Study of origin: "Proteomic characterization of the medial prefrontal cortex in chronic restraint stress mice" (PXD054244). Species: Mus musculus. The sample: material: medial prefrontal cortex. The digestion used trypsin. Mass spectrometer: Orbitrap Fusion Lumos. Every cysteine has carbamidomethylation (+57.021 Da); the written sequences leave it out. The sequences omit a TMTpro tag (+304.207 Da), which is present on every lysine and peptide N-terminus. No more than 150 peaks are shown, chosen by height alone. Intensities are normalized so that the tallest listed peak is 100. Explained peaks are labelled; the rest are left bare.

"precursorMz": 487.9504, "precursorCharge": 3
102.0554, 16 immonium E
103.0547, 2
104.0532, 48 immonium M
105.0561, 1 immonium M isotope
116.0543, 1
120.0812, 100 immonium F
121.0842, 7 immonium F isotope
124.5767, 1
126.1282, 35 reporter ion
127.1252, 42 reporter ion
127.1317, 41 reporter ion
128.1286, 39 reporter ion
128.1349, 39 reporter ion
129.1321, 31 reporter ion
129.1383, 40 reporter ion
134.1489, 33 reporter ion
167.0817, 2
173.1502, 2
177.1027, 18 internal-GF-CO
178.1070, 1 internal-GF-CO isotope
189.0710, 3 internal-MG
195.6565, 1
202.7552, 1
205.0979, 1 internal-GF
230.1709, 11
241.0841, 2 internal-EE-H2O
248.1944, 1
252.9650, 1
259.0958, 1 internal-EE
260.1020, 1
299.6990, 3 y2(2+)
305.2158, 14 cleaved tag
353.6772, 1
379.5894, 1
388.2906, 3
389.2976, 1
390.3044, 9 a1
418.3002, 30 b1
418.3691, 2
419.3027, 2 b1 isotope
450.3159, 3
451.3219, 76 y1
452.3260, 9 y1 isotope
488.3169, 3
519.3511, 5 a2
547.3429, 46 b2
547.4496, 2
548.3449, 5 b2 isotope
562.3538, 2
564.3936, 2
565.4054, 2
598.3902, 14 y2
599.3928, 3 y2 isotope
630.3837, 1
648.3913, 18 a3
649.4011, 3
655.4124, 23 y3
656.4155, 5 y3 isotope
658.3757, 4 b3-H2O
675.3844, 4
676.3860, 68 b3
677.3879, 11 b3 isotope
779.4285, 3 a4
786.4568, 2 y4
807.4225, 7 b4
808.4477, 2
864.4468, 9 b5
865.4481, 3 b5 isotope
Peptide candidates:
- LEEMGFK (prob. 65%)
- IEEMGFK (prob. 30%)
Leucine and isoleucine cannot be told apart here.
Measured neutral mass: 1460.829 Da